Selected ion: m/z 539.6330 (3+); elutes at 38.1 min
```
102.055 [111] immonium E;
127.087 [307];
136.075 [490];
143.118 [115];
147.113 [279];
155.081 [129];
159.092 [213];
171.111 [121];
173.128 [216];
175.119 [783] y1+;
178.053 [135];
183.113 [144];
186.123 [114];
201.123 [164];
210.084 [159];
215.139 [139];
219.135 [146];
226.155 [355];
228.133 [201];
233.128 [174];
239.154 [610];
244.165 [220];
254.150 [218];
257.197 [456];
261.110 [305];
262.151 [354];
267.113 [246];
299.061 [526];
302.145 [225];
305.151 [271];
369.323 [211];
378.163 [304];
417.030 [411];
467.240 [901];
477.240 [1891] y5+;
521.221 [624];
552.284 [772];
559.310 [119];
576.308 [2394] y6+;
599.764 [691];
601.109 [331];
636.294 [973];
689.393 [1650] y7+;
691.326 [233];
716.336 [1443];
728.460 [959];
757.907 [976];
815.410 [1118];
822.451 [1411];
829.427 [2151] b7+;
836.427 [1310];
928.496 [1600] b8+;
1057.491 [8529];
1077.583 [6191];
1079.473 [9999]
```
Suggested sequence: KTEIDEIVLVGGSTR [90%]
PTMs: none | Precursor mass error: -0.6 ppm | Explained intensity: 19% | Backbone bonds with an ion: 5 of 14 | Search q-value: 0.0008 | Precursor neutral mass: 1615.877 Da

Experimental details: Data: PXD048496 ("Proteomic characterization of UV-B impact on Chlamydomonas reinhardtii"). Species: Chlamydomonas reinhardtii. The study examines how UV-B exposure changes the proteome of the green alga Chlamydomonas reinhardtii, with attention to photoprotection and light-harvesting complex proteins. Cells were exposed to UV-B or kept under a UV-B-blocking filter, both under dim white light, for 16 h, in three biological replicates each. Proteolysis was carried out with trypsin. MS used: Q Exactive HF.